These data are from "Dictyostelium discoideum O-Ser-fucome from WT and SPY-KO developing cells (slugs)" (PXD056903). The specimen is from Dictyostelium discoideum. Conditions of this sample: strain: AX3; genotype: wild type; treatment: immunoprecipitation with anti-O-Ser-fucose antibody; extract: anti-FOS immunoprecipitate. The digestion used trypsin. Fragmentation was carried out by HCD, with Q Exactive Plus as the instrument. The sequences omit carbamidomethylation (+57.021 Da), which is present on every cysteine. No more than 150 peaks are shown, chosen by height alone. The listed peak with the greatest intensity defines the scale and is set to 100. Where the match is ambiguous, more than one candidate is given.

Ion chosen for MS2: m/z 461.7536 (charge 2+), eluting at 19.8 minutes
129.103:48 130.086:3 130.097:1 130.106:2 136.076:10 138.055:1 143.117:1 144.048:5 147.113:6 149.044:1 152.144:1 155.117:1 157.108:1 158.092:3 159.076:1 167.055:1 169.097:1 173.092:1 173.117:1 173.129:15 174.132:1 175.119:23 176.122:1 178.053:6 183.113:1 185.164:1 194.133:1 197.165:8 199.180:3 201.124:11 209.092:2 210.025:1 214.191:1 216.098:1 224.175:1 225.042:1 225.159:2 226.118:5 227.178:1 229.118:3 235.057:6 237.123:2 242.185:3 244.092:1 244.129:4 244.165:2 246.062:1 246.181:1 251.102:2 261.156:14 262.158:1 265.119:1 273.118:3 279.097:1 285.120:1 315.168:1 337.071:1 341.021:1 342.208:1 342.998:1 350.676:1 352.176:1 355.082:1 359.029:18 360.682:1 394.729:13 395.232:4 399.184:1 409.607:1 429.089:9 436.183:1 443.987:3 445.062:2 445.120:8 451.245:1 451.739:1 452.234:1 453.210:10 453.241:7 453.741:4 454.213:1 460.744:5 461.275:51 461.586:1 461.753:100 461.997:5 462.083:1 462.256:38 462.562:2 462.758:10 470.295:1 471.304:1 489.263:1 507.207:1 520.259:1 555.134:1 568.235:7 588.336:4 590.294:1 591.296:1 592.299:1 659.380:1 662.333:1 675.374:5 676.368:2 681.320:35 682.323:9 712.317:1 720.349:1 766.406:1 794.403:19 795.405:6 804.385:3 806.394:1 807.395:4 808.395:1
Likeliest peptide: KILDYDR [99%]
Formula: C41H67N11O13; Theoretical neutral mass: 921.4920 Da; Precursor error: +0.7 ppm; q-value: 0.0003; Source protein: Small ribosomal subunit protein uS9 (rps16, Q54Q51); Location: 112-118; Taxon: Dictyostelium discoideum; Measured neutral mass: 921.493 Da
Peak identities:
136.076 imm. Y
157.108 y1-H2O
158.092 y1-NH3
175.119 y1
176.122 y1 13C
214.191 a2
224.175 b2-H2O
225.159 b2-NH3
242.185 b2
273.118 y2-NH3
436.183 y3-NH3
453.210 y3
453.241 prec-NH3 2+
453.741 prec-NH3 2+ 13C
454.213 y3 13C
461.753 prec 2+
462.256 prec 2+ 13C
462.758 prec 2+ 13C2
470.295 b4
507.207 internal-LDYD
568.235 y4
681.320 y5
682.323 y5 13C
794.403 y6
795.405 y6 13C